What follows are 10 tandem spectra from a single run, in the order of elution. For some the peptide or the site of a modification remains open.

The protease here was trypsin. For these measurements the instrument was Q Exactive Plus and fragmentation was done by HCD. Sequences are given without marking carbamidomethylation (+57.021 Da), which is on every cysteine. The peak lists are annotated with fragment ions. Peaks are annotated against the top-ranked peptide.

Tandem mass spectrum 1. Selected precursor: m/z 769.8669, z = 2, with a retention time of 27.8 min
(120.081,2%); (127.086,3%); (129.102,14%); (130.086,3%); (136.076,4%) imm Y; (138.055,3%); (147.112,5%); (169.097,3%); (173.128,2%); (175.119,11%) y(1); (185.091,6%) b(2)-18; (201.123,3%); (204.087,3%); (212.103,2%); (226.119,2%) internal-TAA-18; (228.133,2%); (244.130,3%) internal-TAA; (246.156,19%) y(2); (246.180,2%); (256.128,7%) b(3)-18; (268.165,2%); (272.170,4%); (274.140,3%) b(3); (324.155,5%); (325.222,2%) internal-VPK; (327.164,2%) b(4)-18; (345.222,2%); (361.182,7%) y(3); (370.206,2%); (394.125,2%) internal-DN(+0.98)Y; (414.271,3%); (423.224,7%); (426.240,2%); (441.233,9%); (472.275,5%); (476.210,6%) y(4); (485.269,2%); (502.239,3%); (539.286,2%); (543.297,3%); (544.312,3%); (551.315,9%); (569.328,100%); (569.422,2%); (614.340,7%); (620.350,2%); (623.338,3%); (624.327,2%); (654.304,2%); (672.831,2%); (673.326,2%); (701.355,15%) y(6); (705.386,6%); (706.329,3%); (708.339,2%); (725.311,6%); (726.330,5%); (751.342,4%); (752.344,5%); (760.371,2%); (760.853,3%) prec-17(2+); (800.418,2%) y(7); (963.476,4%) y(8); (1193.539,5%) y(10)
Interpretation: TTAADN(+0.98)YVPKDDAR with an M+1 precursor (fair, 80%); or TTAADNYVPKDDAR with an M+2 precursor (speculative, 5%)
Observed mass: 1537.719 Da (M+1 peak)

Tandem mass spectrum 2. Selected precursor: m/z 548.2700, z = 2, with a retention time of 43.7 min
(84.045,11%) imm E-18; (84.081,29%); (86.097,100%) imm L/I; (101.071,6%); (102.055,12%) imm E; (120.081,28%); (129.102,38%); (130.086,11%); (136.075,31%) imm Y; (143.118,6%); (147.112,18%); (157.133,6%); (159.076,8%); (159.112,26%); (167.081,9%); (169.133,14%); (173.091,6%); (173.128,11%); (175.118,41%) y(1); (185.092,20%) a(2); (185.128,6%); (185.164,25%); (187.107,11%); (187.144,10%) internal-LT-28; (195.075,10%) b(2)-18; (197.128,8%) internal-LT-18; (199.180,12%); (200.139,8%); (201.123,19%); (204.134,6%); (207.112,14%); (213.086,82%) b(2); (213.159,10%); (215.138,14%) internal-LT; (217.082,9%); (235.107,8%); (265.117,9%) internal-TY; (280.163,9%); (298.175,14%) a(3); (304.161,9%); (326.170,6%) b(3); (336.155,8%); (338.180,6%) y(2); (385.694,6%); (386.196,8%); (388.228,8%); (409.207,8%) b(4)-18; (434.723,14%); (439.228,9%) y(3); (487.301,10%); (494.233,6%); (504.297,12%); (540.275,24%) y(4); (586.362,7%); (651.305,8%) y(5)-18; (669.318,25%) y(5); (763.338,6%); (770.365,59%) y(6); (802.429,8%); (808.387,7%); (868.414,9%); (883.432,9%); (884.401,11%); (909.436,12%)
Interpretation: (+26.02)-EGLTETTYR (good, 85%)
Share of listed intensity explained: 50%
Observed mass: 1094.525 Da

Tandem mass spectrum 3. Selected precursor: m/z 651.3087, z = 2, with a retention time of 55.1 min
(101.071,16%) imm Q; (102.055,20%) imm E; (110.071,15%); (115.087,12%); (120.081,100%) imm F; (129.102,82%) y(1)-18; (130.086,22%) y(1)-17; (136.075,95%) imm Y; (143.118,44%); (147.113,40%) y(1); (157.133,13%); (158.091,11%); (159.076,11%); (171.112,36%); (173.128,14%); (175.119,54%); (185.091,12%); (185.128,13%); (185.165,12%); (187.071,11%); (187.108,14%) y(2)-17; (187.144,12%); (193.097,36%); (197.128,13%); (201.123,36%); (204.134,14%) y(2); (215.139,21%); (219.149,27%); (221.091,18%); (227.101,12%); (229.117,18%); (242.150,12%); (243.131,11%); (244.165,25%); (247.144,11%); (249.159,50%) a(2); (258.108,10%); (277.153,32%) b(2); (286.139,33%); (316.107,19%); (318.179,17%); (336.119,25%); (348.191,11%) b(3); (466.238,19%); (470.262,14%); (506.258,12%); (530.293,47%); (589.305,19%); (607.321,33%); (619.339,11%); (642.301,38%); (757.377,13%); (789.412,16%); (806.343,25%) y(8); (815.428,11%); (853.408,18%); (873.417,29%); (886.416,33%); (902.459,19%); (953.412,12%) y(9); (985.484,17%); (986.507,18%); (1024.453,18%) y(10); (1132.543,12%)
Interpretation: YLAFGCEGQAGK with an M+1 precursor (firm, 99%)
Share of listed intensity explained: 36%
Observed mass: 1300.603 Da (M+1 peak)

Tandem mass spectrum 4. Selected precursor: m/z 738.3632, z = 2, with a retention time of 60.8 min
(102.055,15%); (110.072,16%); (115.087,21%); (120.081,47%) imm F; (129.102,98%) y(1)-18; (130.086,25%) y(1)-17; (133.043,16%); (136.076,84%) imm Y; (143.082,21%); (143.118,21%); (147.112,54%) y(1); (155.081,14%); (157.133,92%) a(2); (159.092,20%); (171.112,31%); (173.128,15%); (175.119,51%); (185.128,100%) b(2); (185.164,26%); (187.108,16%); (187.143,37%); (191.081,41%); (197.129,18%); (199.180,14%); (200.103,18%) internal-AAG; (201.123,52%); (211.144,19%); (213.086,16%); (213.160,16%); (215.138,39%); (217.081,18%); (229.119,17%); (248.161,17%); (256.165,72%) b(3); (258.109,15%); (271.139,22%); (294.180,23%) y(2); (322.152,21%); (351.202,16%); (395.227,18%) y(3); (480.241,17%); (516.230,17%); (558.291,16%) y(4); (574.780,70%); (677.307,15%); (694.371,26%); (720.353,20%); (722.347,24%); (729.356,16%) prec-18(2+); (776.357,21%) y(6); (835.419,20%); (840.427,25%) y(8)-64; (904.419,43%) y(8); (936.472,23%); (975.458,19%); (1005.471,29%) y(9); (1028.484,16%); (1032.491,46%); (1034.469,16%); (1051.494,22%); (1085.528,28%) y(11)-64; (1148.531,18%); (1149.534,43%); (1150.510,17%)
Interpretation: AIAAGSTGAAM(+15.99)YTFK (firm, 99%)
Share of listed intensity explained: 43%
Observed mass: 1474.712 Da
Peptide ends: one end was not made by the enzyme

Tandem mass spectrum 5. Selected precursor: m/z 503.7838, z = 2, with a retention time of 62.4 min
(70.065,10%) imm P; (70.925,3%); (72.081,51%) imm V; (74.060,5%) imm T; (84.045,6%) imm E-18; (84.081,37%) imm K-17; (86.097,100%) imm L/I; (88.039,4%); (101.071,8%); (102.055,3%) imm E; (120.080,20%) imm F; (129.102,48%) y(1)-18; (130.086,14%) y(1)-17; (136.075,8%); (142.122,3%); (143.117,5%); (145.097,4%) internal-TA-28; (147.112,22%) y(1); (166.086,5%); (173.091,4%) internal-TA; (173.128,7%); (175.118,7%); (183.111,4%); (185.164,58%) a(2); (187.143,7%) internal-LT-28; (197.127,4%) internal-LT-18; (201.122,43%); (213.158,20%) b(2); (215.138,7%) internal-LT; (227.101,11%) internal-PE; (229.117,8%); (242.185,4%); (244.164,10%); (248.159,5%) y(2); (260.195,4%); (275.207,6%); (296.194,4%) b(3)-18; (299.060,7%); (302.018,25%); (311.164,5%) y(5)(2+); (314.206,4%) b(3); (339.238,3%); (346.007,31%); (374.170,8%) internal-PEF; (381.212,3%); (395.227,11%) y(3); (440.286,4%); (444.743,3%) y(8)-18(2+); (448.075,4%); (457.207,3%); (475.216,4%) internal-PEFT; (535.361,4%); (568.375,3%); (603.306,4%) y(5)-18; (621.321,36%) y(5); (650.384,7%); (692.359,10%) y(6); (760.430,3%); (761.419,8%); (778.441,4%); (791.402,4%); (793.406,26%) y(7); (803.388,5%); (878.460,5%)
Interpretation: VLTAPEFTK with an M+1 precursor (firm, 99%)
Share of listed intensity explained: 69%
Observed mass: 1005.553 Da (M+1 peak)

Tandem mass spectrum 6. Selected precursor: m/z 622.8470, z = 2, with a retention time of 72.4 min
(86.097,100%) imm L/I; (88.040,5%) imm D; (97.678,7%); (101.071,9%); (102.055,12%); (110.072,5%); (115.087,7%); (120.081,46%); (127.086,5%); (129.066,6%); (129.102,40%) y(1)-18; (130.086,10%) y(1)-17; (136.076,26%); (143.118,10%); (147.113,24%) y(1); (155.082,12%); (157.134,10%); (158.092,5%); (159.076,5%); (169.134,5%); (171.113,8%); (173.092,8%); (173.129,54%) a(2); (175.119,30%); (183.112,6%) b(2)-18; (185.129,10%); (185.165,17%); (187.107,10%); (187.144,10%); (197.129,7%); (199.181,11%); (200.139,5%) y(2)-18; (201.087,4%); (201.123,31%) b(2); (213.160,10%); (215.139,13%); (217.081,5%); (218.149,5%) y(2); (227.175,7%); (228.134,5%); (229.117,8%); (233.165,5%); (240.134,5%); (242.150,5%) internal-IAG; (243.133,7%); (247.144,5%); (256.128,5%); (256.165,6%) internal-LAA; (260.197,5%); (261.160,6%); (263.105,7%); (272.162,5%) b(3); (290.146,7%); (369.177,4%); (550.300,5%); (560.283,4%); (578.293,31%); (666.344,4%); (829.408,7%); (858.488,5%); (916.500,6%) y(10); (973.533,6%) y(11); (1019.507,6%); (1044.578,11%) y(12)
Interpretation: SIAGGGDTLAAIAK (fair, 75%)
Observed mass: 1243.679 Da

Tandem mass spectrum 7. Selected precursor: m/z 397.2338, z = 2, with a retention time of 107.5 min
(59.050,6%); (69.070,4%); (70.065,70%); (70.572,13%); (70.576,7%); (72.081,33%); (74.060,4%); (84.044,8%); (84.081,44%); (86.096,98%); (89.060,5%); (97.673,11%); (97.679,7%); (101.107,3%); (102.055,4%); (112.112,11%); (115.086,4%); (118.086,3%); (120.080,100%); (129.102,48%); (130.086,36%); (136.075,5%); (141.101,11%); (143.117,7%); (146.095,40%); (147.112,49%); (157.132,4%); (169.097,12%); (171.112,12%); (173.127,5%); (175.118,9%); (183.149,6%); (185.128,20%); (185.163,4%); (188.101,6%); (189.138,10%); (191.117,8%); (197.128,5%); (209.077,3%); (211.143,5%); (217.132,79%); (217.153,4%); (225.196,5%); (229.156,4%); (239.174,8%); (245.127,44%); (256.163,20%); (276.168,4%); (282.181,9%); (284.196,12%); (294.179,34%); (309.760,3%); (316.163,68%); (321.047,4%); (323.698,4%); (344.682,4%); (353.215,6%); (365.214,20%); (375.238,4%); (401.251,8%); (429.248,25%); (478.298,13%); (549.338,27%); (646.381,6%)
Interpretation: no confident match
Observed mass: 792.453 Da

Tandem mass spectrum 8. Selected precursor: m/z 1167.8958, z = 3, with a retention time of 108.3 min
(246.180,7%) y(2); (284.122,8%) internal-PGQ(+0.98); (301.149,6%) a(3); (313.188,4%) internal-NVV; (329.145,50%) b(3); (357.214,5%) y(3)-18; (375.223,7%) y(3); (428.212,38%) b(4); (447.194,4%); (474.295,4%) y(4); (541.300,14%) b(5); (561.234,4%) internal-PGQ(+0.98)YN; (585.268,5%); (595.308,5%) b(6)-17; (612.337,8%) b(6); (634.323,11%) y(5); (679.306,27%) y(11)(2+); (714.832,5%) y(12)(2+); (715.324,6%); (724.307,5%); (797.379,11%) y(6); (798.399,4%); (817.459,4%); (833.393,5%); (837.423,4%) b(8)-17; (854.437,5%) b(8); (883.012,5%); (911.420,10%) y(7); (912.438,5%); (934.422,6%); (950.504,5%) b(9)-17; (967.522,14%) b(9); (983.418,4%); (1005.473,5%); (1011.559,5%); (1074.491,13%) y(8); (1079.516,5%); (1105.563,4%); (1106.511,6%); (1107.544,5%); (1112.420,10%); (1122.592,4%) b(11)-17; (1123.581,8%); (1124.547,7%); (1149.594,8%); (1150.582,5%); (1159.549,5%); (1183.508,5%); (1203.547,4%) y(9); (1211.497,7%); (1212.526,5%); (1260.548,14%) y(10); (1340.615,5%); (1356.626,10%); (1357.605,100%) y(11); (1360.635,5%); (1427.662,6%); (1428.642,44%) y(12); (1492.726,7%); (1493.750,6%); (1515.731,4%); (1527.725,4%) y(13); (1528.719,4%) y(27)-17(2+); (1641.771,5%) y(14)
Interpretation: DNVVIAQNLTATTFNQENVAPGQ(+0.98)YNYCVEVK with an M+1 precursor (good, 85%)
Share of listed intensity explained: 71%
Observed mass: 3500.666 Da (M+1 peak)

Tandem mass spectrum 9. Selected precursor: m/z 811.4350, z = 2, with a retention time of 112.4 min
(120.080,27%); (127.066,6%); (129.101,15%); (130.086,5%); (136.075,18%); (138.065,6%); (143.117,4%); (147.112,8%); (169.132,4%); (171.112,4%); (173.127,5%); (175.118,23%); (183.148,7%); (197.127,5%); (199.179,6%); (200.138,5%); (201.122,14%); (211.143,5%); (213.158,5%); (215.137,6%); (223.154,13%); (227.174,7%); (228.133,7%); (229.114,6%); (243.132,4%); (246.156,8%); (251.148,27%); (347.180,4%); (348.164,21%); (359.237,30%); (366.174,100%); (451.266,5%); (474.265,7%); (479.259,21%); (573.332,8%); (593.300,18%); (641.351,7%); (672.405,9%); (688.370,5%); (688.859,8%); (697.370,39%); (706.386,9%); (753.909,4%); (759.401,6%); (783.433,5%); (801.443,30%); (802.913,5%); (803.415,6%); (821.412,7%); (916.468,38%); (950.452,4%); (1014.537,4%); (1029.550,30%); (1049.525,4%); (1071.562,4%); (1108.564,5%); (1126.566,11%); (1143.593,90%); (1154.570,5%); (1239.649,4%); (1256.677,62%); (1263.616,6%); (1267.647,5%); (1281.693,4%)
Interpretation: unidentified
Observed mass: 1620.855 Da

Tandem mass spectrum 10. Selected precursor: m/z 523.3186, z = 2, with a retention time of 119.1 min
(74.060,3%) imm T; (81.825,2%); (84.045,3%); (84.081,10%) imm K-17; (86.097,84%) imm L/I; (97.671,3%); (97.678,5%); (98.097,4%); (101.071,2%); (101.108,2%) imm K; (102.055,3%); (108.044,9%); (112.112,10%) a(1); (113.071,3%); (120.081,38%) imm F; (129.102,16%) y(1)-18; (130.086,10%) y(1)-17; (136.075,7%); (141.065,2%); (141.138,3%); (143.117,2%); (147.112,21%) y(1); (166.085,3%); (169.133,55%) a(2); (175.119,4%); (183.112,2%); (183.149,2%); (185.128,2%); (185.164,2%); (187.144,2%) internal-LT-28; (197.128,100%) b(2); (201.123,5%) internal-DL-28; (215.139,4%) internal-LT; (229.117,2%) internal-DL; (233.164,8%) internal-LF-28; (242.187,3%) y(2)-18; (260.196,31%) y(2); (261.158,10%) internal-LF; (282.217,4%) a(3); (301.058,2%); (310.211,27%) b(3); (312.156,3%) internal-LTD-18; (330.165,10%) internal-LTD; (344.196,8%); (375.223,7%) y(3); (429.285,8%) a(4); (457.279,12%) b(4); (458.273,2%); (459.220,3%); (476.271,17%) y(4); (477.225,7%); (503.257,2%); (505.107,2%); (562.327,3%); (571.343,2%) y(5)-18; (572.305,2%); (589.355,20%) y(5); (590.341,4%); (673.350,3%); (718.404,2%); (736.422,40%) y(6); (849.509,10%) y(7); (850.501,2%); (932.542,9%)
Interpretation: (+26.02)-LGLFLTDLK (fair, 70%)
Observed mass: 1044.623 Da